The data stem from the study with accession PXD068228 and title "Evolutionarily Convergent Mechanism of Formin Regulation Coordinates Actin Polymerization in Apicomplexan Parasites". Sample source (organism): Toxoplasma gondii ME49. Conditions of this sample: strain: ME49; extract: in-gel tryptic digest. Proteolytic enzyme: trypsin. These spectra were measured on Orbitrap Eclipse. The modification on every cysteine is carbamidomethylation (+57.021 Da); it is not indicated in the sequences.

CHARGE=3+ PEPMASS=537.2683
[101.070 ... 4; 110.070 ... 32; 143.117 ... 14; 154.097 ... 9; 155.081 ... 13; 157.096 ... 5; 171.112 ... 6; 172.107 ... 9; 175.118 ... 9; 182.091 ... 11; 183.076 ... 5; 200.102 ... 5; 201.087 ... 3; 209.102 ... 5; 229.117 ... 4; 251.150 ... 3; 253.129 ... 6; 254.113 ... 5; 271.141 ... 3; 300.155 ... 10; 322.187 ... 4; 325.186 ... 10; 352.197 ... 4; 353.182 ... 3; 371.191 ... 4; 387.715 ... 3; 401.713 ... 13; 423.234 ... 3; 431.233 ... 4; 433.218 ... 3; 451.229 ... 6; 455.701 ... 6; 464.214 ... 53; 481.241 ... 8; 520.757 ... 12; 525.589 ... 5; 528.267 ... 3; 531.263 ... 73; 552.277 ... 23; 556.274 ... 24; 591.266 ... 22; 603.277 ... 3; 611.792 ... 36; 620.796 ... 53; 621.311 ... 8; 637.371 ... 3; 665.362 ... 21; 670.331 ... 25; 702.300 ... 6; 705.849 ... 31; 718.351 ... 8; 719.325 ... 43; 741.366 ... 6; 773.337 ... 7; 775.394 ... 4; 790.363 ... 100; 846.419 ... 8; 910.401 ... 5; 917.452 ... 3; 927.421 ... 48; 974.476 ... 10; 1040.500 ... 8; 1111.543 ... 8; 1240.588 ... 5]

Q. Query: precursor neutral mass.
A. 1608.783 Da; that is (m/z − 1.00728) times 3.

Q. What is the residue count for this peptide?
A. Number of residues: 14.

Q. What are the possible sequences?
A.
- QAAVEALHAQCQQR 99%

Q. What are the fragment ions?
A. [(101.070, "a_1"), (110.070, "immonium H"), (143.117, "internal AV-CO"), (171.112, "internal AV"), (172.107, "a_2"), (175.118, "y_1"), (182.091, "b_2-H2O"), (183.076, "b_2-NH3"), (200.102, "b_2"), (201.087, "internal EA"), (209.102, "internal HA"), (229.117, "internal VE"), (251.150, "internal LH"), (253.129, "b_3-H2O"), (254.113, "b_3-NH3"), (271.141, "b_3"), (300.155, "internal AVE"), (322.187, "internal ALH"), (352.197, "b_4-H2O"), (353.182, "b_4-NH3"), (371.191, "internal AAVE"), (401.713, "b_8-H2O++"), (431.233, "y_3"), (451.229, "internal EALH"), (455.701, "y_7-NH3++"), (464.214, "y_7++"), (481.241, "b_5-H2O"), (520.757, "y_8++"), (531.263, "parent-H2O+++"), (552.277, "b_6-H2O"), (556.274, "y_9++"), (591.266, "y_4"), (611.792, "y_10-H2O++"), (620.796, "y_10++"), (665.362, "b_7-H2O"), (670.331, "y_11++"), (702.300, "y_5-NH3"), (705.849, "y_12++"), (719.325, "y_5"), (741.366, "y_13++"), (773.337, "y_6-NH3"), (790.363, "y_6"), (910.401, "y_7-NH3"), (927.421, "y_7"), (1040.500, "y_8"), (1111.543, "y_9"), (1240.588, "y_10")]